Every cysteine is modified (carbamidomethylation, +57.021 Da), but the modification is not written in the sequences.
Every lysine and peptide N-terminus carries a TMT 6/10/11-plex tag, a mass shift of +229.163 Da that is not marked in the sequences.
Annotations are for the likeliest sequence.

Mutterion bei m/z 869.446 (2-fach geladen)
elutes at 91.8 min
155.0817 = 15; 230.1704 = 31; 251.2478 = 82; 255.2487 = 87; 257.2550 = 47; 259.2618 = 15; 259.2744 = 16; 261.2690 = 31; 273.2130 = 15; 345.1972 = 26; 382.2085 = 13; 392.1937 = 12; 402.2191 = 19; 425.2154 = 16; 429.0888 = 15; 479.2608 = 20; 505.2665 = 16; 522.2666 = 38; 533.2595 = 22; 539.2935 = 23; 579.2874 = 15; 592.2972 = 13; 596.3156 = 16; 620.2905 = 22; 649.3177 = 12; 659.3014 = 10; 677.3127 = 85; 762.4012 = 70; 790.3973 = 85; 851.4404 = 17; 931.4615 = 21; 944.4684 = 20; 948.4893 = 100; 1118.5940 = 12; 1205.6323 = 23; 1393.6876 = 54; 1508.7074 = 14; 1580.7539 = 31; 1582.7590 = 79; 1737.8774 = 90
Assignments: y5 539.2935; y6 +G 596.3156; y9 +GPT 851.4404; y10 +P 948.4893; y12 +GL 1118.5940; y13 +S 1205.6323; y15 +GM 1393.6876; b1 +D 345.1972; b2 +G 402.2191; b3 +M 533.2595; b4 +S 620.2905; b5 +G 677.3127; b6 +L 790.3973; b8 +PG 944.4684; y4-NH3 425.2154; y5-NH3 522.2666; y6-NH3 579.2874; y10-NH3 931.4615; b5-H2O 659.3014; a3 505.2665; a4 592.2972; a5 649.3177; a6 762.4012; p 1737.8774; int PG 155.0817; cleaved tag 230.1704
Best candidate: DGMSGLPGPTGPP[+15.9949]GPR 65%
Measured neutral mass: 1736.877 Da

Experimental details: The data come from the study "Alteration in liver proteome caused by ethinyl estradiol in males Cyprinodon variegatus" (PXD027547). In terms of species, the sample is from Cyprinodon variegatus. Sample conditions: run type: fraction series; material: liver; sex: male; TMT mix: 5 ethinyl estradiol 100 ng/L pools and 5 solvent control (DMSO) pools; time: 7 days exposure. Proteolytic enzyme: trypsin. The instrument in this experiment was LTQ Orbitrap Elite.